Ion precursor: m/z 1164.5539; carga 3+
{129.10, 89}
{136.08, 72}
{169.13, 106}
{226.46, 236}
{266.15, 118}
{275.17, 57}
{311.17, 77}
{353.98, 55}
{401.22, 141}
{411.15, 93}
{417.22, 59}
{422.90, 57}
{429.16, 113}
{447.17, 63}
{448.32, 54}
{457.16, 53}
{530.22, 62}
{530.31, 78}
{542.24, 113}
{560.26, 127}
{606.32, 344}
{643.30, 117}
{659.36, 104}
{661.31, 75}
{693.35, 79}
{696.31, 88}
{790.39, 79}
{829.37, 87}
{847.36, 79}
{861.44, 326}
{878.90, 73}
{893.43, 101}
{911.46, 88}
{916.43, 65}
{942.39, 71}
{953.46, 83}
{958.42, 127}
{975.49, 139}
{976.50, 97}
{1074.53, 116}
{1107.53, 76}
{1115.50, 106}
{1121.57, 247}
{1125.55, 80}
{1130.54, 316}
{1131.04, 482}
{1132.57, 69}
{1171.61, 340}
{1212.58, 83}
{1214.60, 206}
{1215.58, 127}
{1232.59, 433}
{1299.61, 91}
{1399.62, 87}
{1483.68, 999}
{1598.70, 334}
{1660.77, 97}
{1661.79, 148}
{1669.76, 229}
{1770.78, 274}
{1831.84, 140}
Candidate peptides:
1. VVHTSSGGSVYGTPPAYPTSEDMPVNPASPYAAGK: 0.90
Calculated mass: 3490.6351 Da
Share of listed intensity explained: 50%
Bond coverage: 10 of 34
Order taken from the database: V1-V10, G12-T13, P14-Y17, P18-M23, P24-V25, P27-A28, P30-A32, A33-K35
Annotated peaks: y3 = 275.17 | y6 = 606.32 | y7 = 693.35 | y9 = 861.44 | y10 = 975.49 | y12 = 1171.61 | y18 = 1831.84 | y18^2+ = 916.43 | y22^2+ = 1130.54 | b10 = 911.46 | b11 = 1074.53 | b13 = 1232.59 | b17 = 1660.77 | y1-H2O = 129.10 | b10-H2O = 893.43 | b13-H2O = 1214.60 | b30-NH3^2+ = 1483.68 | internal PPA = 266.15 | immonium Y = 136.08 | y22^2+ isotope = 1131.04

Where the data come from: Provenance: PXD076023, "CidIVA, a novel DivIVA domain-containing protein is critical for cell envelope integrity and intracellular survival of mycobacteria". Experimental condition: organism: Mycobacterium smegmatis; material: cell lysate immunoprecipitate; treatment: anti-FLAG pull-down; time: 12 h growth. Peptides were generated by digestion with trypsin. Mass spectrometer: orbitrap. Fragmentation method: HCD.